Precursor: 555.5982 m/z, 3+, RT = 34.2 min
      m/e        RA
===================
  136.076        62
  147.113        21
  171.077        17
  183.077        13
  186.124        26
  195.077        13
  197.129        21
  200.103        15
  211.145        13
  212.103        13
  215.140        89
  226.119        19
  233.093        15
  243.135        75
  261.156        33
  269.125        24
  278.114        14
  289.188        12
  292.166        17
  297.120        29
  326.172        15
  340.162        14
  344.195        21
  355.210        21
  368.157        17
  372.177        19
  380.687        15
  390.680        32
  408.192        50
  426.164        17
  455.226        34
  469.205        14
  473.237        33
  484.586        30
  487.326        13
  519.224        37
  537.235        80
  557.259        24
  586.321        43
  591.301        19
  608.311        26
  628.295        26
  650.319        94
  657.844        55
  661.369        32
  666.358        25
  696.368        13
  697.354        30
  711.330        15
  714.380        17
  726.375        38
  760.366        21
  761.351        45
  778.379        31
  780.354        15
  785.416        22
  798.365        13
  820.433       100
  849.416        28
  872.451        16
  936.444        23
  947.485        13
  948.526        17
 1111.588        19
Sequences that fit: {"LEEAGGATSAQIEM(ox)NK": 0.99}
Modified residues: oxidation on M14
Molecular formula: C67H113N19O28S
Residues whose order the peaks leave open: L1-E2, A4-G6
Peak identities:
147.113: y1
200.103: internal AQ
215.140: a2
243.135: b2
261.156: y2
344.195: y3-CH4SO
372.177: b3
380.687: y6-H2O²⁺
408.192: y3
473.237: y4-CH4SO
519.224: y4-H2O
537.235: y4
557.259: b6
586.321: y5-CH4SO
628.295: b7
650.319: y5
711.330: b8-H2O
714.380: y6-CH4SO
760.366: y6-H2O
761.351: y6-NH3
778.379: y6
785.416: y7-CH4SO
798.365: b9-H2O
849.416: y7
872.451: y8-CH4SO
936.444: y8

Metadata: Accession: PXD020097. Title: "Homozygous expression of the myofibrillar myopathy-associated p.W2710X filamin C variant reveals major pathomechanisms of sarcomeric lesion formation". Sample from Mus musculus. Conditions of this sample: material: soleus muscle fiber sarcoplasm, laser-microdissected; extract: tryptic digest. The enzyme used for digestion was trypsin. The mass spectrometer was Q Exactive.